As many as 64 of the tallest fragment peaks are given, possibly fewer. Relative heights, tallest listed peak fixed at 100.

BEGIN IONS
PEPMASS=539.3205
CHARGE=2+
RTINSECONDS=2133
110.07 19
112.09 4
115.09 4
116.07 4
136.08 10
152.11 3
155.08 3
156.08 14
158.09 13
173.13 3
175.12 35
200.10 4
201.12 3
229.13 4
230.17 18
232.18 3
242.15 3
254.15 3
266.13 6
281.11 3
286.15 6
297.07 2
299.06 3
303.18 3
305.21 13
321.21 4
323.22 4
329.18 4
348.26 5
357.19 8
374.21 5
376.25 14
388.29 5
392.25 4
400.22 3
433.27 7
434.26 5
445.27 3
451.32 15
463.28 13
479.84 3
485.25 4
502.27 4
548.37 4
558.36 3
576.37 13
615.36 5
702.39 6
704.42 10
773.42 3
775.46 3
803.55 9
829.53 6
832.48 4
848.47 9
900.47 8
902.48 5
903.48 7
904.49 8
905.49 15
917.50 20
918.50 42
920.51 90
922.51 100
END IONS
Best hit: [TMTpro]-ASLQAGAR - 0.99
Monoisotopic mass: 1076.6263 Da; Matched intensity: 29%; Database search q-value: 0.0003; Species: Mus musculus; Neutral mass: 1076.626 Da
Explained peaks:
m/z 175.12: y1 +R
m/z 303.18: y3 +GA
m/z 374.21: y4 +A
m/z 502.27: y5 +Q
m/z 615.36: y6 +L
m/z 702.39: y7 +S
m/z 376.25: b1 +[TMTpro]-A
m/z 463.28: b2 +S
m/z 576.37: b3 +L
m/z 704.42: b4 +Q
m/z 775.46: b5 +A
m/z 832.48: b6 +G
m/z 158.09: y1-NH3
m/z 229.13: y2-NH3
m/z 286.15: y3-NH3
m/z 357.19: y4-NH3
m/z 485.25: y5-NH3
m/z 445.27: b2-H2O
m/z 558.36: b3-H2O
m/z 348.26: a1
m/z 548.37: a3
m/z 200.10: internal AGA
m/z 329.18: internal SLQ
m/z 400.22: internal SLQA
m/z 112.09: imm R-NH3
m/z 305.21: cleaved tag

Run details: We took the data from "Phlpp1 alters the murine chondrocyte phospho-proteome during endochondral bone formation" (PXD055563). The sample under study is from Mus musculus. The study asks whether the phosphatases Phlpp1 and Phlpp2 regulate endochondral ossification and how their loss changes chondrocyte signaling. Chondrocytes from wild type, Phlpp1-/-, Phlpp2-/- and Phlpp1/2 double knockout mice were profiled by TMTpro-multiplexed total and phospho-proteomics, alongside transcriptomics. Sample conditions: material: chondrocytes; extract: total protein (unenriched); fraction: 02. The protease used was trypsin. Instrument for these spectra: Orbitrap Fusion Lumos.